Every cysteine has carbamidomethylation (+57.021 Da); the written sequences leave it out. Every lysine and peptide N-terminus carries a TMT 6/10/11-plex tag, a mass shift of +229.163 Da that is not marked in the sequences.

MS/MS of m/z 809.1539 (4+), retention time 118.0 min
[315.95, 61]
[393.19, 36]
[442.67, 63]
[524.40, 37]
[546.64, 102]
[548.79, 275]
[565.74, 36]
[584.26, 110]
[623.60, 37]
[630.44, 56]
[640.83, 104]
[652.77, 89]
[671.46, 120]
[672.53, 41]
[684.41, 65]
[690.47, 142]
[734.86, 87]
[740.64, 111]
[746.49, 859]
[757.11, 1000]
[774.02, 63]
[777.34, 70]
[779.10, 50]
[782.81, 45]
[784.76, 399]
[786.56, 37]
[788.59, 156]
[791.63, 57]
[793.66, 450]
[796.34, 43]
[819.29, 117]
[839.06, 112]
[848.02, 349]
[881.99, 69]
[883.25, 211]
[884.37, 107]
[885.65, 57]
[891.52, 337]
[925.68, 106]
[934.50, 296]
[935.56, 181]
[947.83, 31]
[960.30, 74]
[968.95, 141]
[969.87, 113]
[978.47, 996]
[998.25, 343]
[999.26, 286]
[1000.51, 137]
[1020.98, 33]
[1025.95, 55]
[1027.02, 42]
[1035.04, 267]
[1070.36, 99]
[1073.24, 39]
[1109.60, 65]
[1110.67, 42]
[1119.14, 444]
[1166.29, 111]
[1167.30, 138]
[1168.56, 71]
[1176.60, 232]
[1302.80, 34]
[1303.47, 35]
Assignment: YMM[Oxidation]IVDPAISSSGPAGSYRPYDEGLRR
Confidence: 60%
Runners-up: YM[Oxidation]MIVDPAISSSGPAGSYRPYDEGLRR, 35%
Same sequence; the site is what is uncertain.
From protein: Lysosomal alpha-glucosidase (GAA, P10253)
Ion assignments under the best match:
m/z 315.95: y5 2+
m/z 393.19: b1
m/z 524.40: b2
m/z 546.64: y14 3+
m/z 630.44: y5
m/z 671.46: b3
m/z 672.53: b3 isotope
m/z 734.86: y12 2+
m/z 746.49: y21 3+
m/z 784.76: y22 3+
m/z 819.29: y14 2+
m/z 839.06: b14-H2O 2+ or y15-NH3 2+
m/z 881.99: y16-H2O 2+
m/z 883.25: b5 or b15 2+
m/z 934.50: y17 2+
m/z 968.95: y18-H2O 2+
m/z 978.47: y18 2+
m/z 998.25: b6
m/z 1070.36: y20 2+
m/z 1109.60: y21-H2O 2+
m/z 1302.80: b22 2+

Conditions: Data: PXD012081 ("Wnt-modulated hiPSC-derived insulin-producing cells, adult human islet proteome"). organism=Homo sapiens. Protease used: trypsin. The peptide ions were fragmented by CID; the mass spectrometer was Orbitrap Fusion. The fragment scans are low resolution (about ±0.5 m/z).